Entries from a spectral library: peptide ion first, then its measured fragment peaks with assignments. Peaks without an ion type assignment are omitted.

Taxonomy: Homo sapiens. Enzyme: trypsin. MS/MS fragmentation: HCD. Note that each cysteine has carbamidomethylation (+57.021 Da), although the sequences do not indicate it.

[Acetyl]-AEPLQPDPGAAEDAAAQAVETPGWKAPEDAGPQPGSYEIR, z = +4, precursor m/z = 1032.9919
101.071	6	imm Q
102.055	6	imm E
175.119	6	y1
226.119	7	PGA internal
243.098	5	b2
288.203	6	y2
339.202	100	PLQ internal
340.150	25	b3
453.234	14	b4
468.246	6	EPLQ internal
523.765	7	y9++
541.223	7	PGAAED internal
551.281	7	PLQPD internal
552.280	7	y10++
821.414	38	y7
1028.002	24	y19++
1046.527	9	y9
1078.532	13	y20++
1103.543	10	y10
1112.867	12	y33+++
1113.196	30	y33+++ iso1
1143.052	13	y21++
1174.588	15	y11
1183.558	15	y35+++
1183.887	35	y35+++ iso1
1192.588	17	y22++
1228.110	10	y23++
1283.616	5	y24-NH3++
1284.109	9	y24-NH3++ iso1
1292.142	8	y24++
1515.707	18	y14
1586.749	10	y15
Match probability: 0.99

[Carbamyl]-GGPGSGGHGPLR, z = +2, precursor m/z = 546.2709
86.097	19	imm L/I
101.035	2	b1
110.071	2	imm H
127.087	4	GP-CO internal
155.082	5	GP internal
158.056	3	b2
175.119	17	y1
212.102	2	GPG internal
242.113	3	PGS internal
255.108	10	b3
299.134	3	GPGS internal
312.131	8	b4
347.193	4	y7++
356.156	3	PGSGG internal
371.166	3	a5
381.705	2	y8-H2O++
385.255	9	y3
390.708	9	y8++
399.161	4	b5
419.219	3	y9++
438.173	2	b6-H2O
442.277	30	y4
458.741	10	y10-H2O++
467.746	100	y10++
487.252	8	y11-H2O++
496.256	59	y11++
537.265	19	p-H2O++
537.759	37	p-NH3++
579.337	12	y5
622.270	2	a8
636.359	10	y6
650.264	6	b8
693.378	43	y7
707.282	3	b9
780.411	17	y8
837.430	18	y9
934.476	4	y10
Match probability: 0.99

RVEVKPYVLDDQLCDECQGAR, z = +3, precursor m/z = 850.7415
175.118	30	y1
303.177	23	y3
431.233	10	y4
484.285	25	b4
486.286	24	b8++
542.827	31	b9++
600.340	34	b10++
600.841	41	b10++ iso1
612.380	46	b5
657.853	35	b11++
720.305	13	y6
721.881	12	b12++
722.381	13	b12++ iso1
778.421	26	b13++
835.340	35	y7
844.725	14	p-H2O+++
845.061	37	p-NH3+++
858.436	12	b14++
915.958	9	b15++
969.903	8	y16++
995.361	100	y8
1108.453	45	y9
1236.515	14	y10
1351.530	14	y11
1466.543	27	y12
1579.632	10	y13
Match probability: 0.99

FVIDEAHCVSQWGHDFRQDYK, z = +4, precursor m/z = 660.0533
187.108	14	VS internal
219.149	95	a2
229.118	4	ID internal
247.144	34	b2
310.176	30	y2
358.159	4	IDE internal
583.272	4	y9++
654.957	10	y15+++
676.309	3	y10++
678.640	5	y16+++
678.973	8	y16+++ iso1
721.652	9	y17+++
759.995	27	y18+++
776.682	3	b19+++
783.858	6	y12++
797.692	100	y19+++
825.363	4	b14-NH3++
830.717	8	y20+++
831.049	14	y20+++ iso1
833.387	7	y13++
856.426	4	y6
913.406	12	y14++
971.450	4	y7
981.939	11	y15++
1139.493	6	y18++
1165.538	3	y9
Match probability: 0.99

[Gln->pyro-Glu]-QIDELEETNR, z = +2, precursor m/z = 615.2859
86.097	68	imm L/I
87.056	5	imm N
88.040	10	imm D
102.055	40	imm E
112.087	6	imm R-NH3
175.118	28	y1
197.128	41	a2
217.081	9	DE-CO internal
225.123	21	b2
229.119	6	ID internal
245.076	100	DE internal
272.134	5	y2-NH3
289.161	6	y2
312.155	10	a3
340.149	35	b3
390.210	35	y3
441.196	5	a4
451.184	7	b4-H2O
469.192	16	b4
519.250	40	y4
630.277	16	y5-H2O
648.293	80	y5
Match probability: 0.99